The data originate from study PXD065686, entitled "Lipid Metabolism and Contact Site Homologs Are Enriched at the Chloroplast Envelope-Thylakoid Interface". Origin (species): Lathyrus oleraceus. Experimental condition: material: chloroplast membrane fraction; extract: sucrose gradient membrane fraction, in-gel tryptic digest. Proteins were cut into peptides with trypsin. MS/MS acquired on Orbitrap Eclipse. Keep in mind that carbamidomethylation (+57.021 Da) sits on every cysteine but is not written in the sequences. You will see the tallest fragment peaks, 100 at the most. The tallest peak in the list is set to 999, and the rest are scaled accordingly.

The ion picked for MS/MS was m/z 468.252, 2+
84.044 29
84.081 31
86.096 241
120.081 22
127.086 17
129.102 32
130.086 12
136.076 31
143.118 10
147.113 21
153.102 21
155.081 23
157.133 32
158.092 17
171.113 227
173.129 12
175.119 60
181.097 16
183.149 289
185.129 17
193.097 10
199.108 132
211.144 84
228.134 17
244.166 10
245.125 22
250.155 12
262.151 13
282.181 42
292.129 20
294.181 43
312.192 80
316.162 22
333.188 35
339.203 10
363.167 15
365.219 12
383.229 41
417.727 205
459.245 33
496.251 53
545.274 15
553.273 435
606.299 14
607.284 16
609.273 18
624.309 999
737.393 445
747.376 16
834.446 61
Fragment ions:
175.119 y_1 +R
262.151 y_2 +S
333.188 y_3 +A
496.251 y_4 +Y
553.273 y_5 +G
624.309 y_6 +A
737.393 y_7 +I
834.446 y_8 +P
417.727 y_8^2+
199.108 b_2 +TP
312.192 b_3 +I
383.229 b_4 +A
158.092 y_1-NH3
245.125 y_2-NH3
316.162 y_3-NH3
606.299 y_6-H2O
607.284 y_6-NH3
181.097 b_2-H2O
294.181 b_3-H2O
365.219 b_4-H2O
171.113 a_2
459.245 precursor-H2O^2+
157.133 internal IA-CO
183.149 internal PI-CO
185.129 internal IA
211.144 internal PI
282.181 internal PIA
292.129 internal AGY
339.203 internal PIAG
363.167 internal AGYA
86.096 immonium L/I
136.076 immonium Y
Assignment: TPIAGYASR (prob. 99%)
Monoisotopic mass: 934.4872 Da
Bonds covered: 8 of 8
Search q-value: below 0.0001
Observed mass: 934.489 Da
Stretches of unproven order: none